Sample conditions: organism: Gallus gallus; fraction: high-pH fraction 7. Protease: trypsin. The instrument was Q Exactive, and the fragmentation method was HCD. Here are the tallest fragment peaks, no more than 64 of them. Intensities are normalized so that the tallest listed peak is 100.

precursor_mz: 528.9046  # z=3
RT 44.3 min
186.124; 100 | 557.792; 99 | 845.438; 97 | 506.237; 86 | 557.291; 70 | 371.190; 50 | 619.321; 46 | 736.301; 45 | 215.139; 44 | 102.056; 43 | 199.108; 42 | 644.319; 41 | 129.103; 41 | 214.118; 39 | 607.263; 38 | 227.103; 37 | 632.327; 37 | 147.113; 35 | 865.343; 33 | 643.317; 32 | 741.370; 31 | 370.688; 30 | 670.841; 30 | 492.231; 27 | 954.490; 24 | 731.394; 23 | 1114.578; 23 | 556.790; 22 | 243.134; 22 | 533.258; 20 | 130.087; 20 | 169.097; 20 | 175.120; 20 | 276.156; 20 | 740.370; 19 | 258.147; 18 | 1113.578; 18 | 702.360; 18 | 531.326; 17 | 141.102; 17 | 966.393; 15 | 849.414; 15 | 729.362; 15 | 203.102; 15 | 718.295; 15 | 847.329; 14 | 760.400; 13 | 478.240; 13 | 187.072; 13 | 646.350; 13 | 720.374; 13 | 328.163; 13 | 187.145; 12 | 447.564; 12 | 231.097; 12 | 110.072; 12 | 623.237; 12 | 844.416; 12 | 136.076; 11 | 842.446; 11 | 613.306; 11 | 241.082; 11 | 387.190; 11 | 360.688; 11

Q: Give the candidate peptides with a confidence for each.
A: GRYEITEEDSEEK (prob. 99%)

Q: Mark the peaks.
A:
- 102.056: imm. E
- 129.103: y1-H2O
- 130.087: y1-NH3
- 136.076: imm. Y
- 147.113: y1
- 203.102: y3^2+
- 258.147: y2-H2O
- 276.156: y2
- 360.688: b6^2+
- 387.190: y3-H2O
- 478.240: a4
- 492.231: y4
- 506.237: b4
- 607.263: y5
- 619.321: b5
- 702.360: b6-H2O
- 718.295: y6-H2O
- 720.374: b6
- 736.301: y6
- 847.329: y7-H2O
- 849.414: b7
- 865.343: y7
- 966.393: y8
Further peaks fit a co-eluting peptide: NVNVVEQEK, 2+, precursor 529.78. Ions: b2 214.118, b3 328.163, y4 533.258, y5 632.327, y6 731.394, y7 845.438